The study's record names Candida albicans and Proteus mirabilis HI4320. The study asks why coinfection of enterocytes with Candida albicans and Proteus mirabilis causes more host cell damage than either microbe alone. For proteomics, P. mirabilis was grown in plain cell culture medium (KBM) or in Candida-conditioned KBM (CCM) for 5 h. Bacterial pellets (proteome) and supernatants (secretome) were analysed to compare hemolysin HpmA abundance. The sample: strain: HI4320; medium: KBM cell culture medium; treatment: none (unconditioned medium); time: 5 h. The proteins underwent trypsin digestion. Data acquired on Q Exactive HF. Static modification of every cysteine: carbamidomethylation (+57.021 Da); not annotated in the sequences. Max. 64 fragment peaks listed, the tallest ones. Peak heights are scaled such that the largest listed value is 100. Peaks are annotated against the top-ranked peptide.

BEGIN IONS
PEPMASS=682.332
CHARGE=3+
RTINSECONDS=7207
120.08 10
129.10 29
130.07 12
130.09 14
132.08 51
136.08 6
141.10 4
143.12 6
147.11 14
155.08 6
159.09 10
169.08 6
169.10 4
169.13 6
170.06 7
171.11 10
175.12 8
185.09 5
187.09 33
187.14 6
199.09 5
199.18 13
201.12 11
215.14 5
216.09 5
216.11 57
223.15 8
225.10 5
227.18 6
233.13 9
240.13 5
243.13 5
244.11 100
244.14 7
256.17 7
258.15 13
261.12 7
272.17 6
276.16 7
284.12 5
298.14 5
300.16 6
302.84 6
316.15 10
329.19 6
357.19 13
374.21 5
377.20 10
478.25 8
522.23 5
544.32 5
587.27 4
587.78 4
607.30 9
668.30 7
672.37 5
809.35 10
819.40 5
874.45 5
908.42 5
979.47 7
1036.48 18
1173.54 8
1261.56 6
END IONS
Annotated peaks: 244.11 = b2; 216.11 = a2; 129.10 = y1-H2O; 1036.48 = y10; 147.11 = y1; 130.09 = y1-NH3; 357.19 = b3; 258.15 = y2-H2O; 199.18 = internal LL-CO; 201.12 = internal LS; 171.11 = internal AV; 159.09 = immonium W; 377.20 = y3; 316.15 = internal LSD; 809.35 = y7; 607.30 = y5; 478.25 = y4; 1173.54 = y11; 276.16 = y2; 979.47 = y9; 227.18 = internal LL; 143.12 = internal AV-CO; 329.19 = a3; 225.10 = internal SH; 298.14 = internal LSD-H2O; 908.42 = y8; 587.27 = y11++
Possible sequences: {"GWLLSDLSHGAVSDETTEK": 0.98}
Chemical formula: C88H137N23O33 | Monoisotopic mass: 2043.9749 Da | Cleavages seen: 12 of 18 | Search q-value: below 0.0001 | Source protein: Threonine synthase (thrC, B4F2U9) | Protein positions: 320-338 | Precursor neutral mass: 2043.974 Da | Stretches of unproven order: G1-W2, L4-S8, S13-D14